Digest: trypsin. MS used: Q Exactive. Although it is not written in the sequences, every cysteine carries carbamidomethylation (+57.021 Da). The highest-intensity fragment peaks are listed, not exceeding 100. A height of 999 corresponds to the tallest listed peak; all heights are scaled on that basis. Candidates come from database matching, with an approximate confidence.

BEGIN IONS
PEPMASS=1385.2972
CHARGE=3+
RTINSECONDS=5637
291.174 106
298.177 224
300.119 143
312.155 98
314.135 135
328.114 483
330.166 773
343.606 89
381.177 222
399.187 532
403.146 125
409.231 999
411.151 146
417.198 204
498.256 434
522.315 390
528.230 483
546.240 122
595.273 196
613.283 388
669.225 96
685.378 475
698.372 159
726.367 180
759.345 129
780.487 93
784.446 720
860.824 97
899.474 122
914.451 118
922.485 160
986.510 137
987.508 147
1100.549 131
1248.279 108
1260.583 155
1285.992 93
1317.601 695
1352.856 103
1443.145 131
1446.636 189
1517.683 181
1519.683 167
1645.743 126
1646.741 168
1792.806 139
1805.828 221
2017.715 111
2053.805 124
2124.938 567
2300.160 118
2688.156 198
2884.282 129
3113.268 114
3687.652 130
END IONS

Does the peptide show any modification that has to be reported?
No, none.

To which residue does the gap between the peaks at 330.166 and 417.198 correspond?
They sit 87.032 apart, and that matches serine (S) (residue mass 87.032).

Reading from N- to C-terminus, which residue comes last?
Arginine, written R.

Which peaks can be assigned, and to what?
y(3) +HPR (409.231), y(4) +L (522.315), y(5) +Y (685.378), y(6) +V (784.446), y(7) +D (899.474), y(8) +S (986.510), y(9) +N (1100.549), y(10) +C (1260.583), y(11) +G (1317.601), y(12) +E (1446.636), y(13) +A (1517.683), y(13)^2 (759.345), y(14) +Q (1645.743), y(15) +F (1792.806), y(19) (2124.938), b(3) +TVE (330.166), b(4) +S (417.198), b(5) +E (546.240), b(9) (914.451), b(3)-H2O (312.155), b(4)-H2O (399.187), b(5)-H2O (528.230), internal PLS (298.177), internal SEP (314.135), internal SAED (403.146), internal PLSAE (498.256), internal PLSAED (613.283), y(8) M+1 (987.508), y(14) M+1 (1646.741)

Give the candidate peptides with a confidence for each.
1) TVESEPLSAEDLPVWNFDGSSTFQAEGCNSDVYLHPR: confident